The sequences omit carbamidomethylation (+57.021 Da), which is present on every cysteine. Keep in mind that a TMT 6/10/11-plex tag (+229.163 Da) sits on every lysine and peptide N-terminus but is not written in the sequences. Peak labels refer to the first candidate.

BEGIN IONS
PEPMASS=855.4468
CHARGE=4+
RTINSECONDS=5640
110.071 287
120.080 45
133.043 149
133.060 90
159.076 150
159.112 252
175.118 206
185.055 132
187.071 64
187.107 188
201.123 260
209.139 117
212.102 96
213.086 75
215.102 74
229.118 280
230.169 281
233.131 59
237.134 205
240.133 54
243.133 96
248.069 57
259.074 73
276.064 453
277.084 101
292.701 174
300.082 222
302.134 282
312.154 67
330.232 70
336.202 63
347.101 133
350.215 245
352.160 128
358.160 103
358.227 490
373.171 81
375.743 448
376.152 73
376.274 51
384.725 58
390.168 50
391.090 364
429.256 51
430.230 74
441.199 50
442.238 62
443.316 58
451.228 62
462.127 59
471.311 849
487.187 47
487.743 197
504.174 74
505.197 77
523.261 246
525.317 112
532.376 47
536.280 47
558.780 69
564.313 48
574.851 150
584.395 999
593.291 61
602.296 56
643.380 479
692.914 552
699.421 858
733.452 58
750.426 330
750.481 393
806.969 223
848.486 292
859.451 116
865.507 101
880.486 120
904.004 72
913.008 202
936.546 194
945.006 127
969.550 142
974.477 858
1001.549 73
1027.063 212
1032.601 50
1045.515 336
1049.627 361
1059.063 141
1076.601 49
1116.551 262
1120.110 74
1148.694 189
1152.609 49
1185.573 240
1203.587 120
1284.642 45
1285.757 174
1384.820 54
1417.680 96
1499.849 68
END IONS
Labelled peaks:
Imm-H: 110.071
Imm-F: 120.080
Imm-C(cam): 133.043
int AS: 159.076
int SV-CO: 159.112
y1: 175.118
int DA: 187.071
int SV: 187.107
int LD-CO: 201.123
int VH-CO: 209.139
int VD: 215.102
int LD: 229.118
intact tag: 230.169
int VH: 237.134
int LE: 243.133
int DC-CO: 248.069
int EM(ox)-H2O: 259.074
int DC: 276.064
int EM(ox): 277.084
int SVD: 302.134
a1: 330.232
int VHV: 336.202
int CDA: 347.101
int HVL: 350.215
int DVH: 352.160
int DLE: 358.160
b1: 358.227
int ASVD: 373.171
y4²⁺: 375.743
int M(ox)ID: 376.152
int LEM(ox): 390.168
int DCD: 391.090
y9³⁺: 429.256
a2: 443.316
int DVHV: 451.228
int DCDA: 462.127
b2: 471.311
int LDCD: 504.174
int DLEM(ox): 505.197
y7²⁺: 525.317
y2: 532.376
y8²⁺: 574.851
b3: 584.395
y9²⁺: 643.380
y10²⁺: 692.914
b4: 699.421
y4-NH3: 733.452
y11²⁺: 750.426
y4: 750.481
y12²⁺: 806.969
y5-NH3: 848.486
b5: 859.451
y5: 865.507
y13²⁺: 880.486
y14-CH4SO²⁺: 913.008
y6: 936.546
y14²⁺: 945.006
y15-CH4SO²⁺: 969.550
b6: 974.477
y15²⁺: 1001.549
y16-CH4SO²⁺: 1027.063
y7-NH3: 1032.601
b7: 1045.515
y7: 1049.627
y16²⁺: 1059.063
b8: 1116.551
y8: 1148.694
b19²⁺: 1185.573
b9: 1203.587
b10-H2O: 1284.642
y9: 1285.757
y10: 1384.820
b11: 1417.680
y11: 1499.849
What it could be:
  QLLDCDAASVDLEM(ox)IDVHVLADAFKR (0.99)
Mods: oxidation on M14; Formula: C143[13C]8H246N36[15N]2O47S2; Precursor error: -2.8 ppm; Organism: Mus musculus; Order not fixed by the main ion series: A23-F24

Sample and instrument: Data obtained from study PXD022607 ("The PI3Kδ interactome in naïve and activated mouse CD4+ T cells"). The sample was obtained from Mus musculus. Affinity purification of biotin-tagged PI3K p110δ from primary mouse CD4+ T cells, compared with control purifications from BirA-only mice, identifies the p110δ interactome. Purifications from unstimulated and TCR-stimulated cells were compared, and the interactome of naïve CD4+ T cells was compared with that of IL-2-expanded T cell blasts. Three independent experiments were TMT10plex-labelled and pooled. Sample details: material: CD4+ T cell blasts; extract: streptavidin affinity purification; mixed: p110δ-AviTag vs control pull-down, unstimulated vs TCR-stimulated. Peptides were generated by digestion with trypsin. Fragment spectra were generated by HCD and measured on Q Exactive Plus.